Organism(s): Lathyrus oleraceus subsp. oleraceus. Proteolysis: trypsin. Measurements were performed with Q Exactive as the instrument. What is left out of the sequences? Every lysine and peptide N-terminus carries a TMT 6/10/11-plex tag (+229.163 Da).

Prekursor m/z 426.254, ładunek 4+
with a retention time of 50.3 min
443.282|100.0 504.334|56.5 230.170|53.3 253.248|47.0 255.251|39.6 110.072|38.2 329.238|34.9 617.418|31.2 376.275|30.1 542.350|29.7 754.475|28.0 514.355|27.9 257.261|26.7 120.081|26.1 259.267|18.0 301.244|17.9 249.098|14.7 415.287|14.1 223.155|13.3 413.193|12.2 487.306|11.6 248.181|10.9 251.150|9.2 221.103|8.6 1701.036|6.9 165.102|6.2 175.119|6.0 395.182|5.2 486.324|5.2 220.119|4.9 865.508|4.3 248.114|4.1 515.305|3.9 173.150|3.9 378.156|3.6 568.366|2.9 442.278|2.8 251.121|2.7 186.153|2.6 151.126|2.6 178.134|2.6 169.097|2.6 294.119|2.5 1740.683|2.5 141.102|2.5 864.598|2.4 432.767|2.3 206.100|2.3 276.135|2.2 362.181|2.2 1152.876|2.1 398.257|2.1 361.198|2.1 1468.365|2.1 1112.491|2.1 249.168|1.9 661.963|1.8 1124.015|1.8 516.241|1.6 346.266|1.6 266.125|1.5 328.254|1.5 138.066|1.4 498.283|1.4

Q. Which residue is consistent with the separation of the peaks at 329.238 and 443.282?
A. A residue mass of 114.043, that of asparagine (N), matches the observed gap of 114.044.

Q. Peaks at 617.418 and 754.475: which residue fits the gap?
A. The gap amounts to 137.057; the matching residue is histidine (H) at residue mass 137.059.

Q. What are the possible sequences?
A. VNVMFQHIQK (0.99)

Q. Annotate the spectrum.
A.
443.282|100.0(b2+) 504.334|56.5(y2+) 230.170|53.3(intact tag) 253.248|47.0(?) 255.251|39.6(?) 110.072|38.2(imm. H) 329.238|34.9(b1+) 617.418|31.2(y3+) 376.275|30.1(y1+) 542.350|29.7(b3+) 754.475|28.0(y4+) 514.355|27.9(a3+) 257.261|26.7(?) 120.081|26.1(imm. F) 259.267|18.0(?) 301.244|17.9(a1+) 249.098|14.7(?) 415.287|14.1(a2+) 223.155|13.3(int(HI-CO)) 413.193|12.2(int(FQH)) 487.306|11.6(y2-NH3+) 248.181|10.9(?) 251.150|9.2(int(HI)) 221.103|8.6(?) 1701.036|6.9(?) 165.102|6.2(?) 175.119|6.0(?) 395.182|5.2(?) 486.324|5.2(y2-H2O+) 220.119|4.9(?) 865.508|4.3(y5-NH3+) 248.114|4.1(?) 515.305|3.9(y6++) 173.150|3.9(?) 378.156|3.6(?) 568.366|2.9(?) 442.278|2.8(?) 251.121|2.7(?) 186.153|2.6(?) 151.126|2.6(?) 178.134|2.6(?) 169.097|2.6(?) 294.119|2.5(?) 1740.683|2.5(?) 141.102|2.5(?) 864.598|2.4(?) 432.767|2.3(?) 206.100|2.3(?) 276.135|2.2(int(FQ)) 362.181|2.2(?) 1152.876|2.1(?) 398.257|2.1(?) 361.198|2.1(?) 1468.365|2.1(?) 1112.491|2.1(?) 249.168|1.9(?) 661.963|1.8(?) 1124.015|1.8(?) 516.241|1.6(?) 346.266|1.6(?) 266.125|1.5(int(QH)) 328.254|1.5(?) 138.066|1.4(?) 498.283|1.4(?)

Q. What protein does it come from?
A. Pyruvate decarboxylase 2 (PDC2, P51851, Pisum sativum), residues 209 to 218; the same sequence is also encoded elsewhere (other genes: 5).

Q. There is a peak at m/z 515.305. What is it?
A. What appears at m/z 515.305 is y6++, namely the last 6 residues (FQHIQK), charge 2+.

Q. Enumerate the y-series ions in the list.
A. y1, y2, y3, y4 and y6.

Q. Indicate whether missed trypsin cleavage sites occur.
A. Zero missed sites.